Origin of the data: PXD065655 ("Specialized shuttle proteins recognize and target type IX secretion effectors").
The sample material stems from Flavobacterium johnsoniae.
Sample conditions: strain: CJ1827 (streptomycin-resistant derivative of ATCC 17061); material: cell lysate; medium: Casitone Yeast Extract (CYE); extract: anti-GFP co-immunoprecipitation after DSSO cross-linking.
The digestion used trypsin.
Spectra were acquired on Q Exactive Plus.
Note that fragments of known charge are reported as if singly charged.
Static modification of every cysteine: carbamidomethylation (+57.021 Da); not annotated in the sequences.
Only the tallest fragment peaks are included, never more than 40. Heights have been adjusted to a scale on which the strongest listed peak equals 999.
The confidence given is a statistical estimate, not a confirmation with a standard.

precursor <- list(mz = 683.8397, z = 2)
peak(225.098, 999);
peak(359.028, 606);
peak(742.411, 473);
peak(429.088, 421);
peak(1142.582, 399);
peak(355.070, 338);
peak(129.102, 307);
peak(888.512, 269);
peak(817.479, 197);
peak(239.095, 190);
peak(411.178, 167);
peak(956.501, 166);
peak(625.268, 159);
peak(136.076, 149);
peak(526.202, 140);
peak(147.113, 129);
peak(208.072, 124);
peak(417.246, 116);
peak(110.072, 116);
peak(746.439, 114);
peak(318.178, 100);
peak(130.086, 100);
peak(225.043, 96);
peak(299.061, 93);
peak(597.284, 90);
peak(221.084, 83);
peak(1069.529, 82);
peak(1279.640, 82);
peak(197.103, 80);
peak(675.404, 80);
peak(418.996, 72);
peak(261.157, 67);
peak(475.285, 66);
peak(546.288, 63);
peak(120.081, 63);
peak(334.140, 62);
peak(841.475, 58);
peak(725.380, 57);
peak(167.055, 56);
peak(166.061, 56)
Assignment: SHWDVPVEVGNK
Certainty: near certain
Formula: C61H91N17O19
Error: -2.1 ppm
Explained intensity: 53%
Backbone bonds with an ion: 10 of 11
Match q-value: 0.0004
From protein: Endonuclease/Exonuclease/phosphatase family protein (SAMN05444388_104172, A0A1M5MGS0)
Residues: 213-224
Taxon: Flavobacterium johnsoniae
Neutral mass: 1365.665 Da
Residues the ladder does not order: P6-V7
Ion assignments: immonium H 110.072; y1-H2O 129.102; y1-NH3 130.086; y1 147.113; a2 197.103; b2 225.098; y2 261.157; y3 318.178; b3 411.178; y4 417.246; b4 526.202; y5 546.288; b5 625.268; y7-NH3 725.380; y7 742.411; y8 841.475; y9 956.501; y10 1142.582; y11 1279.640